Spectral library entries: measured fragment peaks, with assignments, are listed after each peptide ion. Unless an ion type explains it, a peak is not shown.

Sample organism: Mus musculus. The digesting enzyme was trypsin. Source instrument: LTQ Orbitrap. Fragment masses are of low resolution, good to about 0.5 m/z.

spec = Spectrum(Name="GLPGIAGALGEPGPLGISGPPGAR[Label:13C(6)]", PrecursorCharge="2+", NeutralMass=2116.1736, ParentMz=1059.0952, ions=[(503.37,9.4,"y5"),(542.30,2.5,"y6-H2O"),(560.34,9.4,"y6"),(647.29,8.2,"y7"),(722.44,3.3,"a9"),(732.43,6.6,"b9-H2O"),(750.47,7.9,"b9"),(751.38,4.4,"b9 13C"),(817.59,3.9,"y9"),(908.70,5.5,"a11"),(918.41,11.5,"b11-H2O"),(919.54,3.8,"b11-H2O 13C"),(925.53,5.1,"y21++"),(936.33,48.7,"b11"),(937.52,20.9,"b11 13C"),(973.89,32.2,"y22++"),(1027.81,13.6,"y11"),(1181.53,100.0,"y13"),(1182.67,40.4,"y13 13C"),(1310.70,8.7,"y14"),(1367.74,26.2,"y15"),(1368.68,11.0,"y15 13C"),(1470.64,10.9,"b17"),(1608.90,8.7,"y18"),(1609.86,4.8,"y18 13C"),(1680.05,3.2,"y19"),(1937.01,2.8,"b23")])
Est. probability: 99%

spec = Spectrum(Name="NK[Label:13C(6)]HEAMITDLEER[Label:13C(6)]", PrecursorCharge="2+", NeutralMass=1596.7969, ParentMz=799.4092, ions=[(310.24,6.2,"y2"),(368.20,5.2,"b3-H2O"),(498.20,5.6,"b4-NH3"),(515.25,12.6,"b4"),(552.28,17.4,"y4"),(568.24,3.8,"b5-H2O"),(667.39,8.0,"y5"),(675.23,100.0,"y11++"),(700.12,2.7,"b6-NH3"),(717.10,6.6,"b6"),(718.25,2.3,"b6 13C"),(742.41,9.2,"y12++"),(768.29,19.3,"y6"),(790.29,15.7,"prec-H2O++"),(830.20,7.4,"b7"),(881.40,20.3,"y7"),(882.33,4.7,"y7 13C"),(931.33,3.1,"b8"),(1012.36,22.3,"y8"),(1029.34,4.9,"b9-NH3"),(1046.12,15.5,"b9"),(1083.28,44.7,"y9"),(1084.43,4.2,"y9 13C"),(1159.46,2.6,"b10"),(1194.50,2.8,"y10-H2O"),(1212.32,38.0,"y10"),(1213.27,3.3,"y10 13C"),(1288.44,5.1,"b11"),(1349.51,44.8,"y11")])
Est. probability: 99%